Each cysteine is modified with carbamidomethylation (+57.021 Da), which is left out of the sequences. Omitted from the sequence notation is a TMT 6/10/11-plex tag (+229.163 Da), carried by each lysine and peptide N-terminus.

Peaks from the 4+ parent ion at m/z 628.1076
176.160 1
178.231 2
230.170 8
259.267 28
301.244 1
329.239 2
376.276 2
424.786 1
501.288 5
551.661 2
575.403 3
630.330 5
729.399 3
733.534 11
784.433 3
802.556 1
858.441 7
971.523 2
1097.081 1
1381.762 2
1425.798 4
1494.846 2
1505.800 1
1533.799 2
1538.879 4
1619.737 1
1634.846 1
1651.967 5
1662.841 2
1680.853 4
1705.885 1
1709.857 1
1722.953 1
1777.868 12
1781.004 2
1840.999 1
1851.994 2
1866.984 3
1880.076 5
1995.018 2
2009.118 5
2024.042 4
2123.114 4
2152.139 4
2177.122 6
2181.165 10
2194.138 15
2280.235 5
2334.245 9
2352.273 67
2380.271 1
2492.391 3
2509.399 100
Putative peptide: VGDEVEIIGLQEENKK, carrying a sodium ion in place of a proton (+21.982 Da) at an undetermined site, fairly confident
Protein match: Elongation factor Tu (tuf, P33166); Neutral mass: 2508.401 Da
Marked peaks:
precursor	2509.399
y2	733.534
y15	2181.165
cleaved tag	230.170
b6	858.441
b3	501.288
y10	1651.967
y13	2009.118
b4	630.330
y12	1880.076
y9	1538.879
y8	1425.798
b5	729.399
y11	1781.004
b13	1662.841
y1	376.276
b7	971.523
b1	329.239
b12	1533.799
a12	1505.800
a13	1634.846
a1	301.244

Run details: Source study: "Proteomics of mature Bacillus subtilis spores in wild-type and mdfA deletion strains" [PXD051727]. Species of origin: Bacillus subtilis PY79. Experimental condition: strain: PY79; material: mature spores; extract: high pH reversed-phase peptide fraction; fraction: 2. The digest was prepared with trypsin. MS instrument: Orbitrap Fusion.